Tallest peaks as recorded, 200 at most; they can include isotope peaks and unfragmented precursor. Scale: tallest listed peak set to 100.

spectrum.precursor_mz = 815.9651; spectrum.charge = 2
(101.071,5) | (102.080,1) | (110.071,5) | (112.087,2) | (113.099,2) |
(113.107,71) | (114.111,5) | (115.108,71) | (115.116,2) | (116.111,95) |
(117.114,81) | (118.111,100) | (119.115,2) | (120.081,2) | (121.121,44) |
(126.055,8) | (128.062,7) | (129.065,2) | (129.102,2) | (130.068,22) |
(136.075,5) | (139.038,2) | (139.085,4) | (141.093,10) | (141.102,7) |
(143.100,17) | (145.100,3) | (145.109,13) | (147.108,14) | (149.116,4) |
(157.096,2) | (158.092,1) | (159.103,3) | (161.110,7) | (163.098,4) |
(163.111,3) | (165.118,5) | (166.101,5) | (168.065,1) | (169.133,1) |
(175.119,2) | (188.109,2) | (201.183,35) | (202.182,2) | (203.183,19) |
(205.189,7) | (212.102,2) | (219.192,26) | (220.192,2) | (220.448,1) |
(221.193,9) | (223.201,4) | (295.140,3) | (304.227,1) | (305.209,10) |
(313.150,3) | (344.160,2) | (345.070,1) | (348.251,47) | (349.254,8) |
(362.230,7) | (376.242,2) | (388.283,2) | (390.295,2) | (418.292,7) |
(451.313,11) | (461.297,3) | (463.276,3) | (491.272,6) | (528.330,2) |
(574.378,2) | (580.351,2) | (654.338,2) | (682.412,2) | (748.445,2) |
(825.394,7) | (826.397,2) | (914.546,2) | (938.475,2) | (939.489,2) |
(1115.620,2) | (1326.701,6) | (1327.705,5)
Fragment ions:
* 451.313 = y1
* 580.351 = y2
* 362.230 = b1
* 491.272 = b2
* 654.338 = b3
* 825.394 = b5
* 938.475 = b6
* 463.276 = a2
* 136.075 = Imm-Y
* 305.209 = whole tag
* 113.107 = tag reporter
* 114.111 = tag reporter
* 115.108 = tag reporter
* 115.116 = tag reporter
* 116.111 = tag reporter
* 117.114 = tag reporter
* 118.111 = tag reporter
* 119.115 = tag reporter
* 121.121 = tag reporter
* 826.397 = b5+i
Possible sequences: {"(+304.21)-GEYGNLIEK(+304.21)": "probable"}
PTMs: an iTRAQ 8-plex tag on the N-terminus and an iTRAQ 8-plex tag on K9
Monoisotopic mass: 1629.9187 Da
Intensity explained: 58%
Bond coverage: 7 of 8
Measured neutral mass: 1629.916 Da
Order not fixed by the main ion series: G4-N5

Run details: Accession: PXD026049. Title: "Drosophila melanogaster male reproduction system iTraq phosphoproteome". The sample is from Drosophila melanogaster. Male reproductive systems (testis, accessory gland, ejaculatory duct and bulb) dissected; proteins extracted, digested, iTRAQ-labelled, phosphopeptides enriched with TiO2; LC-MS/MS on Q Exactive HF. Recorded for this sample: material: male reproductive system (testis, accessory gland, ejaculatory duct, ejaculatory bulb); extract: TiO2 phosphopeptide enrichment; mixed conditions: Wolbachia wMel-infected and uninfected males, 3 replicates each. Protease used: trypsin. Instrument: Q Exactive HF; fragmentation: HCD.